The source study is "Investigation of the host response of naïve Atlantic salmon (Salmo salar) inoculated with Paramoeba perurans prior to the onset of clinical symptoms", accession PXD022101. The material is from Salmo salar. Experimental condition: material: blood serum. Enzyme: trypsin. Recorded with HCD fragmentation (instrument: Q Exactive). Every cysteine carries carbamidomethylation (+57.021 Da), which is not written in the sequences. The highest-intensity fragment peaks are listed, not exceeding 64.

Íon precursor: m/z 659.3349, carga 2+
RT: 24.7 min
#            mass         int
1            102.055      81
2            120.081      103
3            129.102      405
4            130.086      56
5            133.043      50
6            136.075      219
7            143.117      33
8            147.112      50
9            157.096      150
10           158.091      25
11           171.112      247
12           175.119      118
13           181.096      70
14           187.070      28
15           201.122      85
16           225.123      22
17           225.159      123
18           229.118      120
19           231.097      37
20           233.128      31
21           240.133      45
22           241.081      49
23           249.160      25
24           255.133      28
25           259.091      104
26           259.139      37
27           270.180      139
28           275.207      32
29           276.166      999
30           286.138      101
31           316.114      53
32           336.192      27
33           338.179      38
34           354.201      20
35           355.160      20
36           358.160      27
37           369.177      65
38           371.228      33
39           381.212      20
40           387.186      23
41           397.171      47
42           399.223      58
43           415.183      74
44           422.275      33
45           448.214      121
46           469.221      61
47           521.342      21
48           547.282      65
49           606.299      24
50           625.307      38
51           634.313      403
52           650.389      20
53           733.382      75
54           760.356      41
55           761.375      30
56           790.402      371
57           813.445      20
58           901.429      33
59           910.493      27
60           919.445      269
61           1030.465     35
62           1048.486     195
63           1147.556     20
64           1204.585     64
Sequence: IGVEEGVSVGDTR
Certainty: 0.99
Modified residues: none | Share of listed intensity explained: 76% | Bonds covered: 11 of 12 | Source protein: Venom factor isoform X1 (LOC106592053, A0ABM3DZ83) | Location: 1676-1688 | Taxon: Salmo salar | Order not shown by the fragments: G10-D11
Matched peaks: immonium E at 102.055, internal-GV-CO at 129.102, a2 at 143.117, internal-GV at 157.096, y1-NH3 at 158.091, b2 at 171.112, y1 at 175.119, internal-EG at 187.070, internal-VE-CO at 201.122, internal-VE at 229.118, internal-EE-CO at 231.097, internal-EE-H2O at 241.081, internal-EE at 259.091, y2-NH3 at 259.139, b3 at 270.180, y2 at 276.166, internal-GVE at 286.138, internal-EEG at 316.114, internal-VEE at 358.160, a4 at 371.228, b4-H2O at 381.212, b4 at 399.223, internal-GVEE at 415.183, y4 at 448.214, y5 at 547.282, y6 at 634.313, y7 at 733.382, y8 at 790.402, y9-H2O at 901.429, y9 at 919.445, y10 at 1048.486, y11 at 1147.556, y12 at 1204.585